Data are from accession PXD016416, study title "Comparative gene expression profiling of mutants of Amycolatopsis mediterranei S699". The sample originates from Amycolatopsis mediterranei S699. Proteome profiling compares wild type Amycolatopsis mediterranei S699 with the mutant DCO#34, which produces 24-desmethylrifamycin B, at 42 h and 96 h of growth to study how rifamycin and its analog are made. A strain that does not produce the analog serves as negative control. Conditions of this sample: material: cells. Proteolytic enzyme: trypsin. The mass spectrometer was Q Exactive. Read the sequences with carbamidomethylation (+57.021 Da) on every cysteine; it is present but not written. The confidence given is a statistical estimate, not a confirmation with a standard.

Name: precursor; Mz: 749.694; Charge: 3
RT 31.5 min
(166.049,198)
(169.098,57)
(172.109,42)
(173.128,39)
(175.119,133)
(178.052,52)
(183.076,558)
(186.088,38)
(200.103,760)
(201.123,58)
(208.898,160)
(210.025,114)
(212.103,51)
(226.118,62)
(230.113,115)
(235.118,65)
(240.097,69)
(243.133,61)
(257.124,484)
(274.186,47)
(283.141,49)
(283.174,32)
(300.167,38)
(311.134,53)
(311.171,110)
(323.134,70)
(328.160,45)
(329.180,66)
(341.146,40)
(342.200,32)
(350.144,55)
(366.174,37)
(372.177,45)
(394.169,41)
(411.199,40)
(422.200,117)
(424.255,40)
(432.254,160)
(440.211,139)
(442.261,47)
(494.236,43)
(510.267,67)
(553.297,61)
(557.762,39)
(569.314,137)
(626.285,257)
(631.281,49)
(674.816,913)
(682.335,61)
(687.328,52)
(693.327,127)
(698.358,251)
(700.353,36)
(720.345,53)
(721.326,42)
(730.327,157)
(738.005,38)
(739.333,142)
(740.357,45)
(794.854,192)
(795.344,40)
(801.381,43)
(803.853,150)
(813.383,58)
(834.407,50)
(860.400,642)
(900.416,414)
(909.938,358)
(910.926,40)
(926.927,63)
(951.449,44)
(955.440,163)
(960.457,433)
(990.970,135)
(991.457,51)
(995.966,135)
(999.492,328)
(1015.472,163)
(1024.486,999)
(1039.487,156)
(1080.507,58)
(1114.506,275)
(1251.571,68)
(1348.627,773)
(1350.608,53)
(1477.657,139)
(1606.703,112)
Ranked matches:
- AQGATVLEEPHDVSDEHGTVR (almost certain, 99%)
Modifications: none; Theoretical neutral mass: 2246.0564 Da; Matched intensity: 79%; Bond coverage: 18 of 20; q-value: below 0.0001; Protein: 4-hydroxyphenylpyruvate dioxygenase (RAM_41590, A0A9R0UDE8); Taxon: Amycolatopsis mediterranei; Observed mass: 2246.060 Da; Order taken from the database: A1-Q2, G18-T19
Ions assigned: 175.119 -> y1 | 274.186 -> y2 | 432.254 -> y4 | 569.314 -> y5 | 698.358 -> y6 | 813.383 -> y7 | 900.416 -> y8 | 999.492 -> y9 | 1114.506 -> y10 | 557.762 -> y10^2 | 1251.571 -> y11 | 626.285 -> y11^2 | 1348.627 -> y12 | 674.816 -> y12^2 | 1477.657 -> y13 | 739.333 -> y13^2 | 1606.703 -> y14 | 803.853 -> y14^2 | 860.400 -> y15^2 | 909.938 -> y16^2 | 960.457 -> y17^2 | 995.966 -> y18^2 | 1024.486 -> y19^2 | 200.103 -> b2 | 257.124 -> b3 | 328.160 -> b4 | 730.327 -> y13-H2O^2 | 794.854 -> y14-H2O^2 | 795.344 -> y14-NH3^2 | 951.449 -> y17-H2O^2 | 1015.472 -> y19-H2O^2 | 183.076 -> b2-NH3 | 240.097 -> b3-NH3 | 311.134 -> b4-NH3 | 411.199 -> b5-H2O | 510.267 -> b6-H2O | 172.109 -> a2 | 300.167 -> a4 | 173.128 -> int TV-CO | 186.088 -> int QG | 201.123 -> int TV | 212.103 -> int GAT-H2O | 230.113 -> int GAT | 235.118 -> int PH | 243.133 -> int LE | 329.180 -> int GATV | 342.200 -> int VLE | 350.144 -> int PHD | 372.177 -> int LEE